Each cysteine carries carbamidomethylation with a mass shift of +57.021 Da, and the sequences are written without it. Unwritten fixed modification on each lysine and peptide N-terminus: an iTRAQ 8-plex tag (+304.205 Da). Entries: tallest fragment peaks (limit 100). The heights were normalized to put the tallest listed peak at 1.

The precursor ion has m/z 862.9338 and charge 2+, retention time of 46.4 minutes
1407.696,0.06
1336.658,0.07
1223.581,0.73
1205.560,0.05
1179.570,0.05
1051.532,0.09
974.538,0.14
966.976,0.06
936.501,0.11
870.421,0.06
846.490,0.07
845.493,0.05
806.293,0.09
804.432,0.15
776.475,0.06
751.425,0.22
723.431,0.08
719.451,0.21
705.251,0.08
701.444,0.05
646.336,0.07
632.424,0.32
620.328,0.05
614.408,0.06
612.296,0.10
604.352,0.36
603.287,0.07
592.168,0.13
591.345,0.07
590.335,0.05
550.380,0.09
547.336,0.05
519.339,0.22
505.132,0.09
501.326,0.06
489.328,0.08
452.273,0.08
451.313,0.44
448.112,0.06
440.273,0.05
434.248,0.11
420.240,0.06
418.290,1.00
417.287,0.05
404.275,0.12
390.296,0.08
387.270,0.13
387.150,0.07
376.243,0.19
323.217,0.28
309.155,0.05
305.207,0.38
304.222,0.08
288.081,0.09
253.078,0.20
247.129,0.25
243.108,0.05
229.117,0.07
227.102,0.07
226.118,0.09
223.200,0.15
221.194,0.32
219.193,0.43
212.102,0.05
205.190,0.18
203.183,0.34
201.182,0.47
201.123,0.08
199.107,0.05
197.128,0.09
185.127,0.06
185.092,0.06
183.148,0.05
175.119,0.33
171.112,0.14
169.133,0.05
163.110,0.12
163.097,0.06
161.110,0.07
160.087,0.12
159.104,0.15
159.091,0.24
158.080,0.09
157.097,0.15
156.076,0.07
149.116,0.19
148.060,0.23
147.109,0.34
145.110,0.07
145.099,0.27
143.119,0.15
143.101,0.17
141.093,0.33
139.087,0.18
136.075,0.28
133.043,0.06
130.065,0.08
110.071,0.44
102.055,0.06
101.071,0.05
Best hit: LTLSGCDGDLAAVE
Certainty: secure, 99%
Mods: only the fixed ones
Molecular formula: C65[13C]7H121N18[15N]O27S
Calculated mass: 1723.8605 Da
Precursor mass error: -4.3 ppm
Matched intensity: 26%
Bond coverage: 12 of 13
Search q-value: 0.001
From protein: Putative RB13-6 antigen (C7M84_005988, A0A423TG70)
Taxon: Penaeus vannamei
Residues whose order the peaks leave open: G8-D9
Explained peaks:
* 102.055 = immonium E
* 133.043 = immonium C(cam)
* 148.060 = y1
* 229.117 = y2-H2O
* 247.129 = y2
* 288.081 = int. DGD
* 390.296 = a1
* 418.290 = b1
* 448.112 = int. CDGD
* 501.326 = b2-H2O
* 519.339 = b2
* 614.408 = b3-H2O
* 632.424 = b3
* 701.444 = b4-H2O
* 719.451 = b4
* 776.475 = b5
* 936.501 = b6
* 1051.532 = b7
* 1205.560 = b9-H2O
* 1223.581 = b9
* 1336.658 = b10
* 1407.696 = b11

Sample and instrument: The sample was sourced from Penaeus vannamei. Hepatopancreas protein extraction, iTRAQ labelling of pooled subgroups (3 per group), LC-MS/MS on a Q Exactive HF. Sample conditions: material: hepatopancreas; treatment: white spot syndrome virus infection; time: 12 h post infection. The peptides come from proteins digested with trypsin. Instrument used: Q Exactive HF.